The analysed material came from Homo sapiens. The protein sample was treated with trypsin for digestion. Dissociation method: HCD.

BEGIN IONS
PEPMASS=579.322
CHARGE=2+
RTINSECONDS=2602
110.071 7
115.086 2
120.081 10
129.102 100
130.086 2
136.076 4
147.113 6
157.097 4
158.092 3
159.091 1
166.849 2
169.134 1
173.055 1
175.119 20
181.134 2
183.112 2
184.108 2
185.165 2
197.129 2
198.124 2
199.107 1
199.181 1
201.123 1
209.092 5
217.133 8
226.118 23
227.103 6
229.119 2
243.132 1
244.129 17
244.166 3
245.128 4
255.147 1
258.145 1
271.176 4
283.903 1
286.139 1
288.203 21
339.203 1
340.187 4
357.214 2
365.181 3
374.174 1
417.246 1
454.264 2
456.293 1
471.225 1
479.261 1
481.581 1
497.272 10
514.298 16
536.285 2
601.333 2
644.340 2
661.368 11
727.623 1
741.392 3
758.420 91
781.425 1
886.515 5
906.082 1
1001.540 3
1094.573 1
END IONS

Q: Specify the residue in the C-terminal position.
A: Arginine, written R.

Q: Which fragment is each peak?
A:
mz,ion
175.119,y1 +R
288.203,y2 +L
417.246,y3 +E
514.298,y4 +P
661.368,y5 +F
758.420,y6 +P
886.515,y7 +K
1001.540,y8 +D
157.097,b1 +[+43.0058]-L
497.272,b4 +DKP
644.340,b5 +F
741.392,b6 +P
158.092,y1-NH3
271.176,y2-NH3
479.261,b4-H2O
129.102,a1
244.129,a2
199.107,internal PE-CO
209.092,internal PE-H2O
217.133,internal PF-CO
227.103,internal PE
243.132,internal EL
245.128,internal PF
340.187,internal PEL
374.174,internal FPE
471.225,internal PFPE
120.081,immonium F

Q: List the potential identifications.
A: [+43.0058]-LDKPFPELR
Confidence: very high